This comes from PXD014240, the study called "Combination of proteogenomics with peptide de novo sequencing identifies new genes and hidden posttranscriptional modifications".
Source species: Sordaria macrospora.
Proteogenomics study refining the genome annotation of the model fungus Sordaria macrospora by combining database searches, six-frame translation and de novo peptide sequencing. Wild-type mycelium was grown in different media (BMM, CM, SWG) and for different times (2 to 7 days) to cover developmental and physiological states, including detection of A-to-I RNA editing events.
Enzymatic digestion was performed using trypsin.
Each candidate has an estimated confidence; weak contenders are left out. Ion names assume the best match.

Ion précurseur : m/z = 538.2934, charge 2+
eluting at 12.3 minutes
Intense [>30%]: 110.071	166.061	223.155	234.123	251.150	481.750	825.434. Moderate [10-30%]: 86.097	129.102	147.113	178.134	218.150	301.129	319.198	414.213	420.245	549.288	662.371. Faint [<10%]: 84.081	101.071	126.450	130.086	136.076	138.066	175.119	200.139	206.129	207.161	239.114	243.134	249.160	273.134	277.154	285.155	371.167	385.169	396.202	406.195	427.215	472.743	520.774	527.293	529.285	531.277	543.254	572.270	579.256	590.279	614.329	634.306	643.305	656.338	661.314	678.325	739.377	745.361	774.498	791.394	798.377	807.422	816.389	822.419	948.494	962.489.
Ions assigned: 147.113: y1+ | 218.150: y2+ | 319.198: y3+ | 420.245: y4+ | 549.288: y5+ | 662.371: y6+ | 825.434: y7+ | 962.489: y8+ | 481.750: y8++ | 251.150: b2+ | 414.213: b3+ | 527.293: b4+ | 656.338: b5+ | 129.102: y1-H2O+ | 130.086: y1-NH3+ | 200.139: y2-H2O+ | 531.277: y5-H2O+ | 807.422: y7-H2O+ | 472.743: y8-H2O++ | 396.202: b3-H2O+ | 739.377: b6-H2O+ | 223.155: a2+ | 529.285: precursor-H2O++ | 243.134: LE internal | 249.160: YL-CO internal | 273.134: HY-CO internal | 277.154: YL internal | 301.129: HY internal | 406.195: YLE internal | 543.254: HYLE internal | 84.081: imm(K-NH3) | 86.097: imm(L/I) | 110.071: imm(H) | 136.076: imm(Y)
Top candidate: LHYLETTAK
Confidence in the match: firm, 99%
Other possibilities: n/a
Mods: none | Theoretical neutral mass: 1074.5710 Da | Precursor error: +1.2 ppm | Matched intensity: 78% | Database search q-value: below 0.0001 | Measured neutral mass: 1074.572 Da | Residues whose order the peaks leave open: none